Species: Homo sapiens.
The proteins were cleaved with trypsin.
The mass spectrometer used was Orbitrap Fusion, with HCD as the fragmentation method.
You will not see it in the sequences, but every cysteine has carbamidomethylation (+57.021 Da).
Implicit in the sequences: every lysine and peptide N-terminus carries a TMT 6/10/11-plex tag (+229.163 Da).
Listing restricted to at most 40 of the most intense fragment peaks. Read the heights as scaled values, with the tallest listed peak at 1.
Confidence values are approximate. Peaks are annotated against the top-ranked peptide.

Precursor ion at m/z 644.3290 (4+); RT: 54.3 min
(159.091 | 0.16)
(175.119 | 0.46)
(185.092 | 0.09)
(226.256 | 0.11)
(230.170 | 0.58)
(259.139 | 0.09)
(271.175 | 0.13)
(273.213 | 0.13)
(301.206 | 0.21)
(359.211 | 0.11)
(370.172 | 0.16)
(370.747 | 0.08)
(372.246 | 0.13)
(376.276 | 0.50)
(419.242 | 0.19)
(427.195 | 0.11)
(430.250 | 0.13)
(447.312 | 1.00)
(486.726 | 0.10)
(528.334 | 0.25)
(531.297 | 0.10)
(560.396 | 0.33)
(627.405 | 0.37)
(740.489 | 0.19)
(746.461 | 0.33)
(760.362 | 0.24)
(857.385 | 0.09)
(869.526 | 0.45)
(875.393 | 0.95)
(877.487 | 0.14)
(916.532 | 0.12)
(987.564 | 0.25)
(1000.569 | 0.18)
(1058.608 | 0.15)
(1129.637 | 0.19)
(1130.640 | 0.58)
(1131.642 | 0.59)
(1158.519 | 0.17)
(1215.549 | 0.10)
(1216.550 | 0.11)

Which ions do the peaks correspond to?
447.312,y2
875.393,b6
230.170,tag ion
376.276,y1
746.461,y5
560.396,y3
760.362,b5
1158.519,b8
370.172,int. PSGQ
159.091,immonium W
430.250,b2
1216.550,b9 13C
359.211,b1
1215.549,b9
531.297,b3
857.385,b6-H2O
185.092,int. PS

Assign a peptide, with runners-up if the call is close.
EATNDDPWGPSGQLMGEIAK
Match confidence: confident

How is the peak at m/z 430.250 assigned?
What appears at m/z 430.250 is b2, namely the first 2 residues (EA), charge 1+.

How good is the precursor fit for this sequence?
The error is +1.2 ppm relative to the theoretical m/z of 644.3282.

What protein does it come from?
Clathrin interactor 1 (CLINT1, Q14677), residues 30 to 49.

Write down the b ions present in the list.
b1, b2, b3, b5, b6, b8 and b9.